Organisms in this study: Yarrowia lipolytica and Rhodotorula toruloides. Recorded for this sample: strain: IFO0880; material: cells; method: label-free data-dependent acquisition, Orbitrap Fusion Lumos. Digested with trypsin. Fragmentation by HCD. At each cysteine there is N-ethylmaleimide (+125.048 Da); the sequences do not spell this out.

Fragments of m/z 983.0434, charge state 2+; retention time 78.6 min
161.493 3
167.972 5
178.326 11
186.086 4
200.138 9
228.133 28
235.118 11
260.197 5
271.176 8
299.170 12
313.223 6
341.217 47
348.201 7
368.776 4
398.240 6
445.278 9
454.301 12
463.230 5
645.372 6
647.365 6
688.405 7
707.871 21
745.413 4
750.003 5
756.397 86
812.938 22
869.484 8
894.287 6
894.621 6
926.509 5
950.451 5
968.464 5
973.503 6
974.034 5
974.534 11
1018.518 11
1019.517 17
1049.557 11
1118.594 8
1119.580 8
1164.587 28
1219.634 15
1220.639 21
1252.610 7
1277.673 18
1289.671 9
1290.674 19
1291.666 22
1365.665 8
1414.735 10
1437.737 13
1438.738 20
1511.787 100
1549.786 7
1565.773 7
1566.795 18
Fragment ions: 200.138 a2, 228.133 b2, 235.118 internal PH, 260.197 y2, 313.223 a3, 341.217 b3, 348.201 internal LPH, 445.278 y4, 454.301 b4, 463.230 internal PHID, 688.405 b6, 707.871 y13++, 756.397 y14++, 812.938 y15++, 869.484 y16++, 974.034 p-H2O++, 974.534 p-NH3++, 1049.557 y10, 1164.587 y11, 1277.673 y12, 1414.735 y13, 1511.787 y14
Candidate: NLLLPHIDATTMTVGQLK 99%
Mods: none | Theoretical neutral mass: 1964.0765 Da | Mass error: -2.2 ppm | Matched intensity: 60% | Precursor neutral mass: 1964.072 Da | Order not shown by the fragments: N1-L2, A9-V14, G15-Q16, L17-K18
Looks chimeric with: GAGIVQFATVEEAQTAITR [z=2] - 186.086 b3, 299.170 b4, 398.240 b5, 1018.518 y9, 1289.671 y12